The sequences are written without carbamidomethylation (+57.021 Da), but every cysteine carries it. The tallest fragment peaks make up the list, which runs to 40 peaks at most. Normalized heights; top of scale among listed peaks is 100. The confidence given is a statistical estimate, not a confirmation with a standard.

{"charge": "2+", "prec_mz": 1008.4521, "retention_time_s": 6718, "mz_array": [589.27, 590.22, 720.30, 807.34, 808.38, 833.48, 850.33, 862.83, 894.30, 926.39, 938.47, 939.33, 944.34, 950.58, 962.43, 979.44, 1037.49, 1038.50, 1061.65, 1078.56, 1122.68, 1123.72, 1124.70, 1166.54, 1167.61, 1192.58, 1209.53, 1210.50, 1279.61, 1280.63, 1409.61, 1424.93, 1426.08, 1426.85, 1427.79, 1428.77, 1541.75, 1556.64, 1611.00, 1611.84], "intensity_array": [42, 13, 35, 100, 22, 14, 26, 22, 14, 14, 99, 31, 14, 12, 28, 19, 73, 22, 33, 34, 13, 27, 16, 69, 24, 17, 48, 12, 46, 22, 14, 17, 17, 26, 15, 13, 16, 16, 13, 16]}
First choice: NVDFNFLEVMSMENNGR
Estimated probability: 0.99
Mods: none; Elemental formula: C85H130N24O29S2; Monoisotopic mass: 2014.8877 Da; Mass error: +1.0 ppm; Bond coverage: 9 of 16; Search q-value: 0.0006; Protein's organism: Homo sapiens; Neutral mass: 2014.890 Da; Specificity: one end was not made by the enzyme
Ions assigned: 589.27 [y5]; 720.30 [y6]; 807.34 [y7]; 938.47 [y8]; 1037.49 [y9]; 1166.54 [y10]; 1279.61 [y11]; 1426.85 [y12]; 850.33 [b7]; 979.44 [b8]; 1078.56 [b9]; 1209.53 [b10]; 1556.64 [b13]; 833.48 [b7-17]; 962.43 [b8-17]; 1192.58 [b10-17]; 1409.61 [b12-18 or y12-17]; 808.38 [y7 iso1]; 939.33 [y8 iso1]; 1038.50 [y9 iso1]; 1167.61 [y10 iso1]; 1210.50 [b10 iso1]; 1280.63 [y11 iso1]; 1427.79 [y12 iso1]

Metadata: Organism of origin: Homo sapiens. Digestion enzyme: trypsin. Fragmentation by CID; spectra measured on LTQ Orbitrap Elite. The fragment scans are low resolution (about ±0.5 m/z).